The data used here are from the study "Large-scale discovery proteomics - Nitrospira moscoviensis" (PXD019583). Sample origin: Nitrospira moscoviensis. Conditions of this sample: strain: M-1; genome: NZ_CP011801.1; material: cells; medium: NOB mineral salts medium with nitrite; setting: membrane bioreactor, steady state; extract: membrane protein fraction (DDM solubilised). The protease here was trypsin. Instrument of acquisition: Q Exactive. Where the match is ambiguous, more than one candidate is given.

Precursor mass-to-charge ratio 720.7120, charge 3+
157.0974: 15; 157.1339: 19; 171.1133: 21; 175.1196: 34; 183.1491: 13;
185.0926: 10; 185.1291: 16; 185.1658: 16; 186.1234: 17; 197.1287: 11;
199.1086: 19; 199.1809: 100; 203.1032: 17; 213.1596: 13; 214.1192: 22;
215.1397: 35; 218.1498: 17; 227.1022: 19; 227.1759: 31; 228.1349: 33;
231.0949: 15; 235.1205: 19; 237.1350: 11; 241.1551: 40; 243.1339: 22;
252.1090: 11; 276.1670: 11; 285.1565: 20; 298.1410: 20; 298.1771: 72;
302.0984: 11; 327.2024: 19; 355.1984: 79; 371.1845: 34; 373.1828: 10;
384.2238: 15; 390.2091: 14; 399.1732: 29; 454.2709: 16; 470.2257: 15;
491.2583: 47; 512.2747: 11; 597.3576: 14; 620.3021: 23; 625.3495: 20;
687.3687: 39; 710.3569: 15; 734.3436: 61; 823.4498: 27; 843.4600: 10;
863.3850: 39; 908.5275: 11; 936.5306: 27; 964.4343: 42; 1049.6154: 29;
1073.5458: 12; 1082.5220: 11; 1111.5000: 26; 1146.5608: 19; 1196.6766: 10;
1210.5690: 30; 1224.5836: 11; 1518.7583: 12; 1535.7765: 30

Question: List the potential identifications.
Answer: LLFGGHPTLLFTENETNTR (confidence 0.99)

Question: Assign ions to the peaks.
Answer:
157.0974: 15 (n/a); 157.1339: 19 (n/a); 171.1133: 21 (n/a); 175.1196: 34 (y1); 183.1491: 13 (n/a);
185.0926: 10 (n/a); 185.1291: 16 (n/a); 185.1658: 16 (n/a); 186.1234: 17 (n/a); 197.1287: 11 (n/a);
199.1086: 19 (n/a); 199.1809: 100 (a2); 203.1032: 17 (n/a); 213.1596: 13 (n/a); 214.1192: 22 (n/a);
215.1397: 35 (n/a); 218.1498: 17 (n/a); 227.1022: 19 (n/a); 227.1759: 31 (b2); 228.1349: 33 (n/a);
231.0949: 15 (n/a); 235.1205: 19 (n/a); 237.1350: 11 (n/a); 241.1551: 40 (n/a); 243.1339: 22 (n/a);
252.1090: 11 (GGH internal); 276.1670: 11 (y2); 285.1565: 20 (n/a); 298.1410: 20 (n/a); 298.1771: 72 (n/a);
302.0984: 11 (n/a); 327.2024: 19 (n/a); 355.1984: 79 (n/a); 371.1845: 34 (n/a); 373.1828: 10 (y3-NH3);
384.2238: 15 (n/a); 390.2091: 14 (y3); 399.1732: 29 (n/a); 454.2709: 16 (n/a); 470.2257: 15 (n/a);
491.2583: 47 (y4); 512.2747: 11 (n/a); 597.3576: 14 (n/a); 620.3021: 23 (y5); 625.3495: 20 (b6);
687.3687: 39 (n/a); 710.3569: 15 (n/a); 734.3436: 61 (y6); 823.4498: 27 (b8); 843.4600: 10 (n/a);
863.3850: 39 (y7); 908.5275: 11 (n/a); 936.5306: 27 (b9); 964.4343: 42 (y8); 1049.6154: 29 (b10);
1073.5458: 12 (n/a); 1082.5220: 11 (n/a); 1111.5000: 26 (y9); 1146.5608: 19 (n/a); 1196.6766: 10 (b11);
1210.5690: 30 (n/a); 1224.5836: 11 (y10); 1518.7583: 12 (y13-NH3); 1535.7765: 30 (y13)